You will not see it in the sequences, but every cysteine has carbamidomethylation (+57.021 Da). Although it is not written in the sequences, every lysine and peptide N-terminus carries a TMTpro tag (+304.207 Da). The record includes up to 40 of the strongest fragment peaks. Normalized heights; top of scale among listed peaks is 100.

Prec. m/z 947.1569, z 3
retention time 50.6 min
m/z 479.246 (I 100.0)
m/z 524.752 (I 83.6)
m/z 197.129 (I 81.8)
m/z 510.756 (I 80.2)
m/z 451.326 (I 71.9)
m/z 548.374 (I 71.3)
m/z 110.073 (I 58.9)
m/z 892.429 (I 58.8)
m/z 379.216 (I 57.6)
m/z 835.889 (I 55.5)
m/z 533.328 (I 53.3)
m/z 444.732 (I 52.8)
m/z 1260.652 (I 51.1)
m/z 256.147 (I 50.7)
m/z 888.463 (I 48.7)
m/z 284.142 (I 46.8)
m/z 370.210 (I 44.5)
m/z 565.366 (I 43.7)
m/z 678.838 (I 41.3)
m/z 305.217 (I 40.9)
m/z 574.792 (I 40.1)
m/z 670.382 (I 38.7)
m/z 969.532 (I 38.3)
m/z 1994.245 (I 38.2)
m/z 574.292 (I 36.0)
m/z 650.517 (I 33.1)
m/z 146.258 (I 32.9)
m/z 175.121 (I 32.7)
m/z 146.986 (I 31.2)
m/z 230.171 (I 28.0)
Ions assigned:
451.326	y_1 +K
565.366	y_2 +N
969.532	y_6
533.328	b_2 +LD
670.382	b_3 +H
379.216	b_4++ +S
888.463	b_5 +M
444.732	b_5++
524.752	b_6++ +C
574.292	b_7++ +V
1260.652	b_8 +I
370.210	b_4-H2O++
197.129	int. PV
256.147	int. PW-CO
284.142	int. PW
110.073	imm H
305.217	intact tag
574.792	b_7++ 13C
Best match: LDHSMCVIPWPVMSTSENK [firm, 99%]
Modified residues: only the fixed ones; Elemental formula: C112[13C]14H201N27[15N]4O36S3; Mass error: +4.4 ppm; Cleavages seen: 10 of 18; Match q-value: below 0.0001; Protein: Rab9 effector protein with kelch motifs (Rabepk, Q8VCH5); Location: 302-320; Organism: Mus musculus

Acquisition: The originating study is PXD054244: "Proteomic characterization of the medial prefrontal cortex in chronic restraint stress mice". Sample: Mus musculus. The sample: material: medial prefrontal cortex. Digestion protease: trypsin. Tandem mass spectra were obtained on Orbitrap Fusion Lumos.